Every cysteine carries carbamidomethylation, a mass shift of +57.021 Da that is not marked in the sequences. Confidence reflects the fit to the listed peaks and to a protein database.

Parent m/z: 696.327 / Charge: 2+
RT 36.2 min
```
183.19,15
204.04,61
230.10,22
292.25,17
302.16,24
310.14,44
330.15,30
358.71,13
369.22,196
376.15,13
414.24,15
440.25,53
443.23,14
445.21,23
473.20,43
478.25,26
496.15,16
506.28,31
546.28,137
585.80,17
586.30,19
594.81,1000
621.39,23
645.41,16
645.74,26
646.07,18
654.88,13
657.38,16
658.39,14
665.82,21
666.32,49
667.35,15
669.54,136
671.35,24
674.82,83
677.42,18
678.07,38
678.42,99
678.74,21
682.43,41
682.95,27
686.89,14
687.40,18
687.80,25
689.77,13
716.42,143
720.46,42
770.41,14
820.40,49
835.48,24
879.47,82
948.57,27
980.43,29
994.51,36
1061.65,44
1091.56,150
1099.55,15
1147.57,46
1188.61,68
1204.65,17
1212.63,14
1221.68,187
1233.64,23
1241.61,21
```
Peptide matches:
1. (carb)-CPPDYPIHPPR - secure
PTMs: carbamylation on the N-terminus
Formula: C62H90N18O17S
Theoretical neutral mass: 1390.6452 Da
Explained intensity: 58%
Fragment ions: y3+ 369.22, y4+ 506.28, y6+ 716.42, y6++ 358.71, y7+ 879.47, y7++ 440.25, y8+ 994.51, y9+ 1091.56, y9++ 546.28, y10+ 1188.61, y10++ 594.81, b1+ 204.04, y10-H2O++ 585.80, y10-NH3++ 586.30, int PPD 310.14, int PDY 376.15, int PPDY 473.20

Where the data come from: The biological material was derived from Homo sapiens. Recorded for this sample: strain: BT-474; material: cultured breast cancer cells; extract: full proteome, hydrophilic strong anion exchange fractionation; fraction: 6. Cleavage enzyme: trypsin. Fragmentation | HCD.